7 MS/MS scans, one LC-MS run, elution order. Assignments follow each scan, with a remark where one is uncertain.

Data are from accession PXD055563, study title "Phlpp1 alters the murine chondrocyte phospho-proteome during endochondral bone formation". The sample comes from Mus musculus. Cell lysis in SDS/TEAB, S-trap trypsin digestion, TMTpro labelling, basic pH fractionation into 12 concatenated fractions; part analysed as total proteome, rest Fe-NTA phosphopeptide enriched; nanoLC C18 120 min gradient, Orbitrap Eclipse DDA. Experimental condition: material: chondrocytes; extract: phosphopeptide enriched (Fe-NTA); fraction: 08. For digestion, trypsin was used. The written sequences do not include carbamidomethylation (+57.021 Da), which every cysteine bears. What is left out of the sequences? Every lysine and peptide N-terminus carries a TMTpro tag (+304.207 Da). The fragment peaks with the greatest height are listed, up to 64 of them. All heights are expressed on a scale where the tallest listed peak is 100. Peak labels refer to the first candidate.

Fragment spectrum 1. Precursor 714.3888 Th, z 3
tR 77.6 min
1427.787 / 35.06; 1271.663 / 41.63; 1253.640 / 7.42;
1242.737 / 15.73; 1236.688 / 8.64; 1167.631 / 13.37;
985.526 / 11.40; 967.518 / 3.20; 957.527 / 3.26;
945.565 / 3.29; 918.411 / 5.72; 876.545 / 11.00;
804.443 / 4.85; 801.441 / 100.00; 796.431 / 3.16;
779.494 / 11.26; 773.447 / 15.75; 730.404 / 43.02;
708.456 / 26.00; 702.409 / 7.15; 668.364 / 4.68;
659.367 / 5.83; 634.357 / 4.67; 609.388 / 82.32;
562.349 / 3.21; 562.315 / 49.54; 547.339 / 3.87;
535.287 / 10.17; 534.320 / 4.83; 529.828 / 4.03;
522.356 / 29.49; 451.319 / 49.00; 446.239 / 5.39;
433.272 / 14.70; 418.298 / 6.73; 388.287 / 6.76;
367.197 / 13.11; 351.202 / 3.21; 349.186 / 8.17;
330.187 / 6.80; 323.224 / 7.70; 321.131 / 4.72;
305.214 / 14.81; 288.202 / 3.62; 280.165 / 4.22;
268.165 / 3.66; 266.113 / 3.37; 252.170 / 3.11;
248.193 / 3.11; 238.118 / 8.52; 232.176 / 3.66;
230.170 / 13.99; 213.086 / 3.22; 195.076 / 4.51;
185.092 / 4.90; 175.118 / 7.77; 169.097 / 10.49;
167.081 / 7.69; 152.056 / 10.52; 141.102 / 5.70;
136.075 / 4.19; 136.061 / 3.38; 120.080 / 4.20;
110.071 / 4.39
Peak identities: y1 +K 451.319, y2 +A 522.356, y3 +S 609.388, y4 +V 708.456, y5 +A 779.494, y6 +P 876.545, b1 +Q 433.272, b2 +E 562.315, b3 +P 659.367, b4 +A 730.404, b5 +A 801.441, b7 +PS 985.526, y7-H3PO4 945.565, y8-H3PO4++ 529.828, y10-H3PO4 1242.737, b7-H2O 967.518, b9-H3PO4 1167.631, a2 534.320, a4 702.409, a5 773.447, a7 957.527, int PA-CO 141.102, int PS-H2O 167.081, int PA 169.097, int PS 185.092, int PAV 268.165, intact tag 305.214
Best match: QEPAAPSLS[Phospho]PAVSAK
Assignment confidence: 0.99
Other possibilities: -

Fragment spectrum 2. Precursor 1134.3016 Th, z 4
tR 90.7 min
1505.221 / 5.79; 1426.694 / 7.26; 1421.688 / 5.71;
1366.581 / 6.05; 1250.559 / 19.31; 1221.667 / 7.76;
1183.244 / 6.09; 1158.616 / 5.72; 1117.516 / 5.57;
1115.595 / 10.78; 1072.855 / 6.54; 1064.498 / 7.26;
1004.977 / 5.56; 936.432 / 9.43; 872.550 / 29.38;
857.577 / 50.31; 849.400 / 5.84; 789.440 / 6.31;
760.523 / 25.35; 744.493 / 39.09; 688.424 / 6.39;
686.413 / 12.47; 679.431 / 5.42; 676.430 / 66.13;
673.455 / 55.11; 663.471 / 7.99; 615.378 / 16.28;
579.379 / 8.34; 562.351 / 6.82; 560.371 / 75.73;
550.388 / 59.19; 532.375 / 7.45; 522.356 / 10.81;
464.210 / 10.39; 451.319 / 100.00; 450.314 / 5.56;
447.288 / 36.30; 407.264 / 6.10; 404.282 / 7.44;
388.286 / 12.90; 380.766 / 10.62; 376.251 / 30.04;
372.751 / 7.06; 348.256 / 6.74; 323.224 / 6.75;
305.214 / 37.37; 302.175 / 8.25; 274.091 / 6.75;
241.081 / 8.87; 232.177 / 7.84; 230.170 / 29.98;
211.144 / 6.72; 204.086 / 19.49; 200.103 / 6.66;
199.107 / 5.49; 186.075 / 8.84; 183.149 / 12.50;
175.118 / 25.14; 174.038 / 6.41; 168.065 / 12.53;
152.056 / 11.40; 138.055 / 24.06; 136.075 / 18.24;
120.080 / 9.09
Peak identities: y1 +R 175.118, y4 +SSD 464.210, y8 849.400, y9 +S 936.432, y11 +GA 1064.498, y13 +DA 1250.559, y16++ +KKD 1115.595, b1 +A 376.251, b2 +A 447.288, b3 +L 560.371, b4 +L 673.455, b5 +A 744.493, b6 +Q 872.550, b9 +YAD 1221.667, y12-H2O 1117.516, a1 348.256, a3 532.375, int AGA 200.103, imm(Y) 136.075, intact tag 305.214
Best match: AALLAQYADVT[Phospho]DEEDEADKKDDAGASTANVSSDR
Assignment confidence: 0.65
Other possibilities: AALLAQY[Phospho]ADVTDEEDEADKKDDAGASTANVSSDR, 0.25
Positional isomers that this scan does not fully resolve.

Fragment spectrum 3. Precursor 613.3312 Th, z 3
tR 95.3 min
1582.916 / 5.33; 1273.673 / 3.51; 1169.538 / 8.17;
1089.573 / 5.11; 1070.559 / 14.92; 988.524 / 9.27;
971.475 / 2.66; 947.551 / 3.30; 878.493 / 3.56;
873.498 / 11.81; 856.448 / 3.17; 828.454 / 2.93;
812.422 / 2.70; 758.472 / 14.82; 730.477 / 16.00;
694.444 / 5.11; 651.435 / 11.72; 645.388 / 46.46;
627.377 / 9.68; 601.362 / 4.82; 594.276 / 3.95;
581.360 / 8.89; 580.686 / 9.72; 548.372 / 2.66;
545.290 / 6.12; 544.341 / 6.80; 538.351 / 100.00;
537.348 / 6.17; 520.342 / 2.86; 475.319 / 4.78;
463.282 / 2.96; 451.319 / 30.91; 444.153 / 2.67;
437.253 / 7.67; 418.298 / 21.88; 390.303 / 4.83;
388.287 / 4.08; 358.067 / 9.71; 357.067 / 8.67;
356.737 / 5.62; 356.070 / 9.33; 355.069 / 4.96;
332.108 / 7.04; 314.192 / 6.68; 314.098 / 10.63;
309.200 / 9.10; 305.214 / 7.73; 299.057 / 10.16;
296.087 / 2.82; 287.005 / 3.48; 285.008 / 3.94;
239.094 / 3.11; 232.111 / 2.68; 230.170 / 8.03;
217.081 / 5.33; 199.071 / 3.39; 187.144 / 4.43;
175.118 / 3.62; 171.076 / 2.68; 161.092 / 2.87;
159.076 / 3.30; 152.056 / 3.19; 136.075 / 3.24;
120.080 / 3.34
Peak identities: y1 +K 451.319, y2 +S 538.351, y3 +I 651.435, b1 +I 418.298, b2 +G 475.319, b5 +S[Phospho]TI 856.448, b6 +D 971.475, y2-H2O 520.342, b3-H3PO4 544.341, b4-H3PO4 645.388, b5-H3PO4 758.472, b6-H3PO4 873.498, b7-H3PO4 988.524, b8-H3PO4 1089.573, b8-H2O 1169.538, a1 390.303, a5 828.454, int DT-H2O 199.071, int DT 217.081, int DDT-H2O 314.098, int DDT 332.108, intact tag 305.214
Best match: IGS[Phospho]TIDDTISK
Assignment confidence: 0.80
Other possibilities: IGST[Phospho]IDDTISK, 0.15
Positional isomers that this scan does not fully resolve.

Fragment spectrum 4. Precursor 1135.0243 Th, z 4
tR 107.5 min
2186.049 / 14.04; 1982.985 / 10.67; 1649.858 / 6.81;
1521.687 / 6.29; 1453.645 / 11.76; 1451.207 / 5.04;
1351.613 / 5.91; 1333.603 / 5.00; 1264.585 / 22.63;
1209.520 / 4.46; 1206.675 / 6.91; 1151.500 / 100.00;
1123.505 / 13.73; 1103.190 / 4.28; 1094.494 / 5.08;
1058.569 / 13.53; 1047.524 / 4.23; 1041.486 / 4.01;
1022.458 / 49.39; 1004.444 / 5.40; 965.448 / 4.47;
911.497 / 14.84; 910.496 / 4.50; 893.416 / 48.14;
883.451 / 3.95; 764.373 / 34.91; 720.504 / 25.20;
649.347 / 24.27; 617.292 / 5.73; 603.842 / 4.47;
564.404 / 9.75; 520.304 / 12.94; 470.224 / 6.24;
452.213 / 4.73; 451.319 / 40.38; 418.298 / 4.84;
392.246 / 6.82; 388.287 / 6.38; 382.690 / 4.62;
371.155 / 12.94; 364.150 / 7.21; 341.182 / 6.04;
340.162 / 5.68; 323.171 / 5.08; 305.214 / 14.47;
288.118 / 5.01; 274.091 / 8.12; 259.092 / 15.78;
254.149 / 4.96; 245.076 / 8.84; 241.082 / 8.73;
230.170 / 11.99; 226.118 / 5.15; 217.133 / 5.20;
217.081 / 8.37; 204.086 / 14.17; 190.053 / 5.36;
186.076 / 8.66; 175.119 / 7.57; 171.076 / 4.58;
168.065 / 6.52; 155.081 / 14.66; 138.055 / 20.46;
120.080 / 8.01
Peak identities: y1 +K 451.319, y3 +LR 720.504, y7 1206.675, y7++ 603.842, b1 +S 392.246, b2 +Q 520.304, b3 +E 649.347, b4 +D 764.373, b5 +E 893.416, b6 +E 1022.458, b7 +E 1151.500, b8 +I 1264.585, b9 +S 1351.613, y11-H3PO4 1649.858, y14-H3PO4 1982.985, b6-H2O 1004.444, b9-H2O 1333.603, b11-H2O 1521.687, a7 1123.505, int PG 155.081, int SE 217.081, int EE-H2O 241.082, int ED 245.076, int PGV 254.149, int EE 259.092, int SPGV 341.182, int SEF 364.150, int PGVSE 470.224, int PGVSEF 617.292, imm(F) 120.080, intact tag 305.214
Best match: SQEDEEEISTSPGVSEFVSDAFDTCS[Phospho]LNQEDLRK
Assignment confidence: 0.30
Other possibilities: SQEDEEEISTS[Phospho]PGVSEFVSDAFDTCSLNQEDLRK, 0.25; SQEDEEEISTSPGVSEFVSDAFDT[Phospho]CSLNQEDLRK, 0.20; something unlisted, 0.25
Positional isomers that this scan does not fully resolve.

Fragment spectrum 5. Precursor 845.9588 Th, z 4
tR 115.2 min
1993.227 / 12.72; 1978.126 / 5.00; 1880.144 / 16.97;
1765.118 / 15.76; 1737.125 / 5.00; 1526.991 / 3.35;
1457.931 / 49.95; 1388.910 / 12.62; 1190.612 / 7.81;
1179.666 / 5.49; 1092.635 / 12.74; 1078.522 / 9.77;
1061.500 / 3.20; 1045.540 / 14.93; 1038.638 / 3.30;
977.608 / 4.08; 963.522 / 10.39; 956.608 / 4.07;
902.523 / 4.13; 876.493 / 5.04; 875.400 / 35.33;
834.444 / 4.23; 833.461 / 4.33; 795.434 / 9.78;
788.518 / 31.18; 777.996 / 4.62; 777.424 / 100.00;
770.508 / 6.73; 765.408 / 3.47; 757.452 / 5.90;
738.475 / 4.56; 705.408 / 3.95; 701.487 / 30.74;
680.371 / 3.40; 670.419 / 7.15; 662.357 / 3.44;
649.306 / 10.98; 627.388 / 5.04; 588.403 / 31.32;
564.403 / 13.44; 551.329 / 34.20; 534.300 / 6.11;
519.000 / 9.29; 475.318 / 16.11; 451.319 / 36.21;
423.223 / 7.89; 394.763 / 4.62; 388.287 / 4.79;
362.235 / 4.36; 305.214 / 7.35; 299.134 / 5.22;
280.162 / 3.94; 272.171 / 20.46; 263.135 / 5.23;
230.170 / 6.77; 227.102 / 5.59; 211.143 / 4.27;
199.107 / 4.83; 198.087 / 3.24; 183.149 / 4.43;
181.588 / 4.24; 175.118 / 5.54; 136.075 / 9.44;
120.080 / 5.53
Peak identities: y1 +R 175.118, y2 +P 272.171, y5 +PLS[Phospho] 649.306, y7 +PE 875.400, y9 +SV 1061.500, b1 +G 362.235, b2 +I 475.318, b3 +L 588.403, b4 +I 701.487, b5 +S 788.518, b7 +PA 956.608, b8 +K 1388.910, b13 1978.126, y5-H3PO4 551.329, y6-H3PO4 680.371, y7-H3PO4 777.424, y8-H3PO4 876.493, y9-H3PO4 963.522, b5-H2O 770.508, b9-H3PO4 1457.931, b10-H3PO4++ 777.996, b12-H3PO4 1765.118, b13-H3PO4 1880.144, b14-H3PO4 1993.227, int PI-CO 183.149, int PE-CO 199.107, int PI 211.143, int PE 227.102, int PPID 423.223, intact tag 305.214
Best match: GILISPAKS[Phospho]PPIDLTQSVPEPLS[Phospho]PR
Assignment confidence: 0.98
Other possibilities: -

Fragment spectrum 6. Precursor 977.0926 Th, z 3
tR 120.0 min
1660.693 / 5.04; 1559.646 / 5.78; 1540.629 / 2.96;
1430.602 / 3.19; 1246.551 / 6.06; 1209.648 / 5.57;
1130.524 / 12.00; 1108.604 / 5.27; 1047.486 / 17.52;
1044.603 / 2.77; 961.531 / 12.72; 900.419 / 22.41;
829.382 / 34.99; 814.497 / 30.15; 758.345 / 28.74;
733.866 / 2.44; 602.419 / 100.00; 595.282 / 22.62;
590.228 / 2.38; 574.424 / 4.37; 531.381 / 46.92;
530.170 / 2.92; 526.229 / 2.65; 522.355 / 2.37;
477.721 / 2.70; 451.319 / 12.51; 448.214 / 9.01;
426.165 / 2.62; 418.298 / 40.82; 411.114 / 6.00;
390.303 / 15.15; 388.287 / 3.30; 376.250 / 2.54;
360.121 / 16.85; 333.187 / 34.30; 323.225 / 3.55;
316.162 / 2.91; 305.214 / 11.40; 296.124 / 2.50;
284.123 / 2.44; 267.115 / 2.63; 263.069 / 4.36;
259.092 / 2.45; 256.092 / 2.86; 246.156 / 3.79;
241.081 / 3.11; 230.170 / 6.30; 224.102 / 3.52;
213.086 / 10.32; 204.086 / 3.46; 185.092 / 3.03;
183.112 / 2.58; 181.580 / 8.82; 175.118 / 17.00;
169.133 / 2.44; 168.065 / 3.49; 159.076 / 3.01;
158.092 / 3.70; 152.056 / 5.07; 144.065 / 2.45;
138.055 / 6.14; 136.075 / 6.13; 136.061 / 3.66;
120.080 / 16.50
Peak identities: y1 +R 175.118, y2 +A 246.156, y3 +S 333.187, y4 +D 448.214, y5 +F 595.282, y6 +Y 758.345, y7 +A 829.382, y8 +A 900.419, y9 +F 1047.486, b1 +I 418.298, b2 +L 531.381, b3 +A 602.419, b5 +PD 814.497, b6 +M[Oxidation] 961.531, b7 +F 1108.604, b8 +T 1209.648, y1-NH3 158.092, y3-NH3 316.162, y10-CH4SO 1130.524, b7-CH4SO 1044.603, a1 390.303, a3 574.424, int SA 159.076, int PD-CO 185.092, int PD 213.086, int DM[Oxidation] 263.069, int APD 284.123, int PDM[Oxidation] 360.121, int YFD 426.165, imm(F) 120.080, imm(Y) 136.075, intact tag 305.214
Best match: ILAPDM[Oxidation]FTES[Phospho]DDM[Oxidation]FAAYFDSAR
Assignment confidence: 0.98
Other possibilities: -

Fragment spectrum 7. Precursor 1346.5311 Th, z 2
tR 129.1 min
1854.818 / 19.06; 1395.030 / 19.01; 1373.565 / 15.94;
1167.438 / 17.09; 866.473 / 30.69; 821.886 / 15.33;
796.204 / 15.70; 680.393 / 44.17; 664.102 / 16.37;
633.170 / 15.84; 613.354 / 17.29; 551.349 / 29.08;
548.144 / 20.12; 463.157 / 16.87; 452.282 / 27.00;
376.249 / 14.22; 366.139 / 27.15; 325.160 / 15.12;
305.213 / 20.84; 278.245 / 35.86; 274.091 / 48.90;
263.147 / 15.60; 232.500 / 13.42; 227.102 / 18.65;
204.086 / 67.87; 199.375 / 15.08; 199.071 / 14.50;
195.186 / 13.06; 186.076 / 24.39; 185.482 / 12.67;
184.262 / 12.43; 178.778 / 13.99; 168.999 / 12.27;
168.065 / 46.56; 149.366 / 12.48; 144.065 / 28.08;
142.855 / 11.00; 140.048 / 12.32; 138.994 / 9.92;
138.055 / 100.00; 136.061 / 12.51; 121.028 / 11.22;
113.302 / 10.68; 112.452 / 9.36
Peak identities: b1 +F 452.282, b2 +V 551.349, b3 +E 680.393, b4 +W 866.473, intact tag 305.213
Best match: FVEWLQNAEEES[Phospho]ES[Phospho]EGEES
Assignment confidence: 0.40
Other possibilities: FVEWLQNAEEES[Phospho]ESEGEES[Phospho], 0.10; FVEWLQNAEEESES[Phospho]EGEES[Phospho], 0.10; something unlisted, 0.40
Positional isomers that this scan does not fully resolve.